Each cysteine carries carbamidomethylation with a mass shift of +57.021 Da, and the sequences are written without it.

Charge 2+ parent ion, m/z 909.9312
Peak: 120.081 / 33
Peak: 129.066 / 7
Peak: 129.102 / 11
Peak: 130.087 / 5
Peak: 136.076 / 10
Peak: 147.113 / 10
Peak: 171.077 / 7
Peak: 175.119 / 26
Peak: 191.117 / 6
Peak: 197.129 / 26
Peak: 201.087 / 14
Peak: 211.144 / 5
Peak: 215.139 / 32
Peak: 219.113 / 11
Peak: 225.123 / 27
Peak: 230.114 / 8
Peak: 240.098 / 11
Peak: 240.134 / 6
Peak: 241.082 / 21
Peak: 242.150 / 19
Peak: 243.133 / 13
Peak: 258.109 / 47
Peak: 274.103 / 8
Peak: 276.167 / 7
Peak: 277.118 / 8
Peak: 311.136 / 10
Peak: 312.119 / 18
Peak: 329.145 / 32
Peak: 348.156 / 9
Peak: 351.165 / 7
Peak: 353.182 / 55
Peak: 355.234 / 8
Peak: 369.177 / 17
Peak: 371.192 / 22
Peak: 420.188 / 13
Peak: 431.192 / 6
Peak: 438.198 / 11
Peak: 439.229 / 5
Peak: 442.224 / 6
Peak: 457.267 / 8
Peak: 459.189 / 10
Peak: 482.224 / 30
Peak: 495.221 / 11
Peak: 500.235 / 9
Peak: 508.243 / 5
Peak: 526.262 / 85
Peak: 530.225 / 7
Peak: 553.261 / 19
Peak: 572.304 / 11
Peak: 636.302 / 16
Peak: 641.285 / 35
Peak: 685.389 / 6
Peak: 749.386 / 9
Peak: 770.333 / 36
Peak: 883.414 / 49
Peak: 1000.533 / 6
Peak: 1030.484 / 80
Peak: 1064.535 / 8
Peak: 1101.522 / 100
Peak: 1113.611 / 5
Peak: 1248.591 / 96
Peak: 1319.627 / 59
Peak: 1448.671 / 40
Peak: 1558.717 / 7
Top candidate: ELQEAFAFLEDSYTR
Estimated probability: 99%
Runners-up: none in contention
PTMs: none
Precursor error: +0.4 ppm
Intensity explained: 77%
Bonds covered: 13 of 14
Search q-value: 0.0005
Observed mass: 1817.848 Da
Residues the ladder does not order: E1-L2
Ions assigned: 120.081 -> F immonium | 136.076 -> Y immonium | 175.119 -> y1 | 191.117 -> internal-AF-CO | 201.087 -> internal-EA | 215.139 -> a2 | 219.113 -> internal-AF | 225.123 -> b2-H2O | 230.114 -> internal-QE-CO | 240.098 -> internal-QE-H2O | 242.150 -> internal-LQ | 243.133 -> b2 | 258.109 -> internal-QE | 276.167 -> y2 | 311.136 -> internal-QEA-H2O | 329.145 -> internal-QEA | 348.156 -> internal-EAF | 353.182 -> b3-H2O | 371.192 -> b3 | 439.229 -> y3 | 482.224 -> b4-H2O | 500.235 -> b4 | 526.262 -> y4 | 553.261 -> b5-H2O | 641.285 -> y5 | 770.333 -> y6 | 883.414 -> y7 | 1030.484 -> y8 | 1101.522 -> y9 | 1248.591 -> y10 | 1319.627 -> y11 | 1448.671 -> y12 | 1558.717 -> y13-H2O

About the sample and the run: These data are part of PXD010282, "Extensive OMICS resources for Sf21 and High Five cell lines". Organisms in this study: Spodoptera frugiperda and Trichoplusia ni. Sample details: strain: Sf21; material: cells; extract: tryptic peptides, high pH reversed-phase prefractionated; method: MaxQuant Andromeda peak list, HCD FTMS. Digestion enzyme: trypsin. Note that fragments of known charge are reported as if singly charged.